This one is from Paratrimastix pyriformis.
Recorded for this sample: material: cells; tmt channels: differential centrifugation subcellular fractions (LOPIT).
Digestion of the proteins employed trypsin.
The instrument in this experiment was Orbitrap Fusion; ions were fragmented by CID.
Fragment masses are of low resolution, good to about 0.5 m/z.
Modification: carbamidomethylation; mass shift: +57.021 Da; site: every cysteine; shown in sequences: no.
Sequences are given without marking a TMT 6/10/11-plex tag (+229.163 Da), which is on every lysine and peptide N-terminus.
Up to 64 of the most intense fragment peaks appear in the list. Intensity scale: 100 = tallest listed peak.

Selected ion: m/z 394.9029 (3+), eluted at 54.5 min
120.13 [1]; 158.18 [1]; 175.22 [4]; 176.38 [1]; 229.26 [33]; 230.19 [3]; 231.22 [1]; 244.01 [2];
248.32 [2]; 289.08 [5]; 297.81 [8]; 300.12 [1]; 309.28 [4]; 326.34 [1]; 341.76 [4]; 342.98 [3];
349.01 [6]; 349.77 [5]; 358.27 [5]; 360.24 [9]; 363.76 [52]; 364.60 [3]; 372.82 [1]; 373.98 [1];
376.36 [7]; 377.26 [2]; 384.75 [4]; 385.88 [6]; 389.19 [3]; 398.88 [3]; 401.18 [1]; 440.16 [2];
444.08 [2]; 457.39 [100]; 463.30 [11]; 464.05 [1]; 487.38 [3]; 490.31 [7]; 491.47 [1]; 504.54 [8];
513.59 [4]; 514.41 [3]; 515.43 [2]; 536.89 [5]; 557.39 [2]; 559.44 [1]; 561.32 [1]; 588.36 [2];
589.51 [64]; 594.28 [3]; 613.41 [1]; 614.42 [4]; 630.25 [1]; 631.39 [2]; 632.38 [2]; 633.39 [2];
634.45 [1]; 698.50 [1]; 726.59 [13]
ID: FIVHPANR
Confidence in the match: almost certain, 99%
Next best: none
Modifications: only the fixed ones
Chemical formula: C52[13C]4H88N15[15N]O12
Matched intensity: 68%
Bond coverage: 5 of 7
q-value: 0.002
Protein's organism: Paratrimastix pyriformis
Precursor neutral mass: 1181.687 Da
Order not shown by the fragments: F1-I2, A6-N7
Fragment matches:
ion	m/z
y1+	175.22
y4++	229.26
y5++	297.81
y3+	360.24
b4++	363.76
y4+	457.39
b2+	490.31
b2+ isotope	491.47
b3+	589.51
y5+	594.28
b4+	726.59